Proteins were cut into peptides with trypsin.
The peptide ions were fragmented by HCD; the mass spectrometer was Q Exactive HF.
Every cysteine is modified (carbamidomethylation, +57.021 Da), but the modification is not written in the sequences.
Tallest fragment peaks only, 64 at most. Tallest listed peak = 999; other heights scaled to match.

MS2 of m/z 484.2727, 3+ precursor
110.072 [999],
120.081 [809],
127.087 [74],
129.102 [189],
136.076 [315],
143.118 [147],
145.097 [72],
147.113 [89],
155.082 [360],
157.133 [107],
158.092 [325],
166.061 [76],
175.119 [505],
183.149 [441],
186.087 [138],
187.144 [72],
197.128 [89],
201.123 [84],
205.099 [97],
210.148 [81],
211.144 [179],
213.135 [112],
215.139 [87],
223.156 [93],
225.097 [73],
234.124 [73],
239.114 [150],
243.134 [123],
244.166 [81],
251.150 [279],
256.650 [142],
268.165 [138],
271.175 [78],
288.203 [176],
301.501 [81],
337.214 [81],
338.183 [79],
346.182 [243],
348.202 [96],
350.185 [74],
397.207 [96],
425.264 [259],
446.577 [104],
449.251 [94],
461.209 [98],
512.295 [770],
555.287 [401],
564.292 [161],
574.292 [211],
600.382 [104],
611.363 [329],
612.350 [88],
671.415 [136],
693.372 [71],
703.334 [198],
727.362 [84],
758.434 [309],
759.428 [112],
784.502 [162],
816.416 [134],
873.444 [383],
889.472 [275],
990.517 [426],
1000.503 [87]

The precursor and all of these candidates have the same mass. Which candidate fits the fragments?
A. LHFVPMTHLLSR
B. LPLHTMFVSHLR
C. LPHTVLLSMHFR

LPLHTMFVSHLR, listed as B. Matched b and y ions per candidate: 2 for A, 13 for B and 4 for C.

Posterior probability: 0.99
What each peak is:
- 110.072: imm(H)
- 120.081: imm(F)
- 512.295: y4
- 175.119: y1
- 183.149: a2
- 990.517: y8
- 555.287: y9-H2O++
- 611.363: y5
- 158.092: y1-NH3
- 758.434: y6
- 251.150: int(LH)
- 889.472: y7
- 425.264: y3
- 211.144: b2
- 288.203: y2
- 564.292: y9++
- 239.114: int(HT)
- 256.650: y4++
- 213.135: y3++
- 446.577: y11+++
- 348.202: int(PLH)
- 449.251: int(PLHT)
- 223.156: int(LH-CO)
- 727.362: int(PLHTMF)
- 338.183: b6-H2O++
- 271.175: y2-NH3
- 225.097: int(SH)
- 693.372: b6